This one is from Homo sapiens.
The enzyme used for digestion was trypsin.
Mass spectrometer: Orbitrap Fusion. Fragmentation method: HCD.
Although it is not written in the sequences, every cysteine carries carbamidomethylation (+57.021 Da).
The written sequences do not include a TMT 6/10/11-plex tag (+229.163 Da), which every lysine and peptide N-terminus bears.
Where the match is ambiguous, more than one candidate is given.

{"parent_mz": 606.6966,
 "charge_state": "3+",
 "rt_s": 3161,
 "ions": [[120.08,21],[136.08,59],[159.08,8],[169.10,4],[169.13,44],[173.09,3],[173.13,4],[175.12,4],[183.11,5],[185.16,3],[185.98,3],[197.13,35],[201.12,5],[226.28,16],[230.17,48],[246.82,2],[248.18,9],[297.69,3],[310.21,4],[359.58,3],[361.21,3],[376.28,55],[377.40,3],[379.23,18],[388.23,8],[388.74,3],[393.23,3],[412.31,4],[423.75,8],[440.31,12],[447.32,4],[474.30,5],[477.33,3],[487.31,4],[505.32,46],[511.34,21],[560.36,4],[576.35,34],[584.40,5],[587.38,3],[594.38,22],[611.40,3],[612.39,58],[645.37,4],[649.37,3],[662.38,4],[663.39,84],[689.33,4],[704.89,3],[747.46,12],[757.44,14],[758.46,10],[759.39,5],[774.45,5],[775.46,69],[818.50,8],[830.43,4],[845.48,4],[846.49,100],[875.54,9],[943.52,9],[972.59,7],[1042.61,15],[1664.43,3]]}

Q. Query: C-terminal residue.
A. Lysine [K].

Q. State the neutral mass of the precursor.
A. That works out to 1817.068 Da: (m/z − 1.00728) × 3.

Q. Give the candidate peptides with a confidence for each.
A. PLATYAPVISAEK (prob. 99%)

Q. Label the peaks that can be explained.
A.
- 376.28: y1
- 505.32: y2
- 576.35: y3
- 663.39: y4
- 388.74: y5^2
- 875.54: y6
- 972.59: y7
- 440.31: b2
- 511.34: b3
- 612.39: b4
- 775.46: b5
- 846.49: b6
- 1042.61: b8
- 487.31: y2-18
- 645.37: y4-18
- 758.46: y5-18
- 594.38: b4-18
- 757.44: b5-18
- 412.31: a2
- 584.40: a4
- 747.46: a5
- 818.50: a6
- 159.08: internal-SA
- 169.10: internal-AP
- 169.13: internal-PV-28
- 173.09: internal-AT
- 173.13: internal-IS-28
- 183.11: internal-IS-18
- 197.13: internal-PV
- 201.12: internal-IS
- 310.21: internal-PVI
- 136.08: imm. Y
- 230.17: tag ion